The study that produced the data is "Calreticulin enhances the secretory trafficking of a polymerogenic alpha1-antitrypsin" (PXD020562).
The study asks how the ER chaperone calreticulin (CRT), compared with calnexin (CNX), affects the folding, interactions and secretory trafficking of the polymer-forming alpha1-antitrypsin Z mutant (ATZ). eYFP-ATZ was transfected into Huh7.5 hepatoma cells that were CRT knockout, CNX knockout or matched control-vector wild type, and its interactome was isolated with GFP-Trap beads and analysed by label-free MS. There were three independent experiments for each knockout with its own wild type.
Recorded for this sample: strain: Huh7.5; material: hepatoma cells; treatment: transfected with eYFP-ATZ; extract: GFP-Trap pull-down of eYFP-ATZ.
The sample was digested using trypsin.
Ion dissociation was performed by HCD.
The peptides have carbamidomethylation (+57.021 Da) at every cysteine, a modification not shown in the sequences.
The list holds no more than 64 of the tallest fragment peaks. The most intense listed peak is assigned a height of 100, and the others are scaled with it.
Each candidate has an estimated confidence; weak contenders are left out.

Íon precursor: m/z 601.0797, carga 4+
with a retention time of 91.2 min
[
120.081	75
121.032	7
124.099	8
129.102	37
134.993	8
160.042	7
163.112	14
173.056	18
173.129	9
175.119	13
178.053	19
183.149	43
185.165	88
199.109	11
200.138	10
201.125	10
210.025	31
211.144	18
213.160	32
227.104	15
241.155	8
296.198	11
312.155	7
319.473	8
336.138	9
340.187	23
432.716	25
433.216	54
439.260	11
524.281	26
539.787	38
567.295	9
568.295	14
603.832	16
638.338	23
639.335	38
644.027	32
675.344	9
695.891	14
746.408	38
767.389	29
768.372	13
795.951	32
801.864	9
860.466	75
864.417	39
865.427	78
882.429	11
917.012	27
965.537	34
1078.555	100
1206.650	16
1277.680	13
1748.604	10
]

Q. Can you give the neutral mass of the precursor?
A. Neutral mass = 4 × (m/z − 1.00728) = 2400.290 Da.

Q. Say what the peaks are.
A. y1 175.12, y4 524.28, y7 882.43, y9 1078.56, y9^2 539.79, y10 1206.65, y10^2 603.83, y11 1277.68, y11^2 639.34, y12^2 695.89, y13^2 746.41, y14^2 795.95, y15^2 860.47, y16^2 917.01, y17^2 965.54, y17^3 644.03, b2 213.16, y7-H2O 864.42, y7-H2O^2 432.72, a2 185.17, internal DG 173.06, internal VT-CO 173.13, internal PI-CO 183.15, internal AK 200.14, internal VT 201.13, internal PI 211.14, internal PVD 312.16, internal PIE 340.19

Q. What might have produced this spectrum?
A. VLDGSPIEVTLAKPVDKDSYVR (confidence 0.99)